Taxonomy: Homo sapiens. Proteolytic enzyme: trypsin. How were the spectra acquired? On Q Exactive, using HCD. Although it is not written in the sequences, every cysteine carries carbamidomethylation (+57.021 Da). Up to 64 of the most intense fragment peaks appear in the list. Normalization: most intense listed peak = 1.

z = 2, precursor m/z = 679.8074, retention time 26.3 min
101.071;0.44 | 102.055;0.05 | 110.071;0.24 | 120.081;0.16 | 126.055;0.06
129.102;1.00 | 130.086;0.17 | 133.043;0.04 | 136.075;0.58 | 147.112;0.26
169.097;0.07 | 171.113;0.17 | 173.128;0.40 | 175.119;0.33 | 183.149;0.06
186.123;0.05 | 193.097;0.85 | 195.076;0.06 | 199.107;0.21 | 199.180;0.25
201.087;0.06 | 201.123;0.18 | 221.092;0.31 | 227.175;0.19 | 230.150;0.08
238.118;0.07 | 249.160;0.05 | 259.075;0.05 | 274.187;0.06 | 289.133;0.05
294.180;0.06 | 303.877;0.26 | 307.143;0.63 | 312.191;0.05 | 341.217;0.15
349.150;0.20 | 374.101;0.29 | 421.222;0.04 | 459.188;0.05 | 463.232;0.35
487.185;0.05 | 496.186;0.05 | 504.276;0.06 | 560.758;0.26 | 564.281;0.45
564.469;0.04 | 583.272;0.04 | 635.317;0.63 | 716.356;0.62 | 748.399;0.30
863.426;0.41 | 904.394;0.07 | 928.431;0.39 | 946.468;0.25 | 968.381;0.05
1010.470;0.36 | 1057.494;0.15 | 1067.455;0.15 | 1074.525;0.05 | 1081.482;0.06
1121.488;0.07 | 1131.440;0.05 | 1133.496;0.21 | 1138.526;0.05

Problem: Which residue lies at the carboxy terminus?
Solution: K (lysine).

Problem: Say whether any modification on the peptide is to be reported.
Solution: Yes. Mods: oxidation on M4.

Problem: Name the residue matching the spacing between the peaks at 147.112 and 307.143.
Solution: A difference of 160.031 is observed; it matches cysteine (C) with carbamidomethylation, residue mass 160.031.

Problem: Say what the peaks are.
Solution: y1+ +K at 147.112, y2+ +C at 307.143, y4+ +GV at 463.232, y5+ +T at 564.281, y6+ +A at 635.317, y7+ +L at 748.399, y8+ +D at 863.426, y9+ +M[Oxidation] at 1010.470, y10+ +Q at 1138.526, b2+ +GY at 221.092, b3+ +Q at 349.150, b4+ +M[Oxidation] at 496.186, y1-H2O+ at 129.102, y1-NH3+ at 130.086, y2-H2O+ at 289.133, y9-CH4SO+ at 946.468, y10-CH4SO+ at 1074.525, y10-NH3+ at 1121.488, y10-H2O++ at 560.758, a2+ at 193.097, immonium Q at 101.071, immonium C(cam) at 133.043, immonium Y at 136.075

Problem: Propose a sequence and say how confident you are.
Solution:
1) GYQM[Oxidation]DLATGVCK: 99%

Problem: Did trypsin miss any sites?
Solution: Missed sites: 0.

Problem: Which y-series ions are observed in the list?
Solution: y1, y2, y4, y5, y6, y7, y8, y9 and y10.

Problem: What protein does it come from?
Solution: Very low-density lipoprotein receptor (VLDLR, P98155), residues 424 to 435.

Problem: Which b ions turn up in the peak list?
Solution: b2, b3 and b4.